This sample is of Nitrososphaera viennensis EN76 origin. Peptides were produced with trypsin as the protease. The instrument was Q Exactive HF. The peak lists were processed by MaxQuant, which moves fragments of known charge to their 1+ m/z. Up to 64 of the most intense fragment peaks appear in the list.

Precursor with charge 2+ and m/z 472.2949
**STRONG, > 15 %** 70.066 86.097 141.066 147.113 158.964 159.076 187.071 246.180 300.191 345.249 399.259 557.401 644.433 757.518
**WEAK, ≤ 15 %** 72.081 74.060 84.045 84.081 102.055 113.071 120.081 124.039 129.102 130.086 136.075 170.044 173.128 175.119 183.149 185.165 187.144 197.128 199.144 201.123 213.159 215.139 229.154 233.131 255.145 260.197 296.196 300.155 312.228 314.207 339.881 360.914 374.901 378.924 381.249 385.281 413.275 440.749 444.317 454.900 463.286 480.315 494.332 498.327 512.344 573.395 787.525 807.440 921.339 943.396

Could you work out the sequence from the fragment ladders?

The precursor at m/z 472.2949, charge 2+, has a neutral mass of 942.575 Da.

y fragments, read from the C-terminus, starting with one water and one proton (19.018):
y1 147.113: +128.095 = K
y2 246.180: +99.067 = V
y3 345.249: +99.069 = V
y4 444.317: +99.068 = V
y5 557.401: +113.084 = L/I
y6 644.433: +87.032 = S
y7 757.518: +113.085 = L/I
From: last y ion; to: whole peptide (MH+); difference: 186.06 = possibly W, or A + D, or E + G (order not shown)

b series, reading in from the N-terminus, initial value a proton (1.007):
b? 187.071: +186.064 = possibly W, or A + D, or E + G (order not shown)
b? 300.155: +113.084 = L/I

Putting the steps together: <gap 186.064>LSLVVVK. This is not a full sequence. Mass does not tell L from I, so L stands for either.

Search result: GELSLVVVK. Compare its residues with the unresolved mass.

GE weighs 186.064, for the gap of 186.064.
Whole peptide: calculated 942.575 Da, measured 942.575.

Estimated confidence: very high
Marked peaks:
86.097 → imm(L/I)
644.433 → y6
159.076 → a2
187.071 → b2
757.518 → y7
147.113 → y1
399.259 → SLVV internal
557.401 → y5
246.180 → y2
300.191 → SLV internal
345.249 → y3
129.102 → y1-H2O
444.317 → y4
130.086 → y1-NH3
201.123 → LS internal
84.081 → imm(K-NH3)
72.081 → imm(V)
102.055 → imm(E)
413.275 → LSLV internal
185.165 → LV-CO internal
173.128 → LS-CO internal
229.154 → y2-NH3
213.159 → LV internal
314.207 → y6-NH3++
84.045 → imm(E-H2O)
312.228 → LVV internal
199.144 → VV internal
300.155 → b3
463.286 → parent-H2O++